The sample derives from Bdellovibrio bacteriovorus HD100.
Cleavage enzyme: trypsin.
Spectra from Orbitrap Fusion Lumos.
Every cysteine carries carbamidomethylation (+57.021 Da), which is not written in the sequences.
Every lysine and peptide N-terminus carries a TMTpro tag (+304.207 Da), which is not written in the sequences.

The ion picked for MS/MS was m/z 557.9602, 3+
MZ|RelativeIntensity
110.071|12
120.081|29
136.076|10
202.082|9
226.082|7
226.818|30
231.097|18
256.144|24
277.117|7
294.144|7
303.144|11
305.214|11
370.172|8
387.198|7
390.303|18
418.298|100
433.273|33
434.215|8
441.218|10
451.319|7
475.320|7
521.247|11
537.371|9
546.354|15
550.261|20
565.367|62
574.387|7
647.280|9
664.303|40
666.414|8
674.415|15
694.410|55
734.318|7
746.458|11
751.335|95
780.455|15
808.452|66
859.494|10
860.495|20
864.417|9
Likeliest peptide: LFENISNYRPD - 0.99
Mods: only the fixed ones | Elemental formula: C69[13C]7H115N17[15N]2O23 | Monoisotopic mass: 1670.8589 Da | Protein: Elongation factor G-binding protein C-terminal treble-clef zinc-finger domain-containing protein (Bd3676, Q6MH80) | Observed mass: 1670.859 Da | Residues whose order the peaks leave open: P10-D11
Peaks accounted for: 231.097 (y2) | 387.198 (y3) | 550.261 (y4) | 664.303 (y5) | 751.335 (y6) | 864.417 (y7) | 418.298 (b1) | 565.367 (b2) | 694.410 (b3) | 808.452 (b4) | 370.172 (y3-NH3) | 647.280 (y5-NH3) | 390.303 (a1) | 537.371 (a2) | 666.414 (a3) | 780.455 (a4) | 202.082 (int SN) | 277.117 (int FE) | 434.215 (int NYR) | 521.247 (int SNYR) | 120.081 (imm F) | 136.076 (imm Y) | 305.214 (intact tag)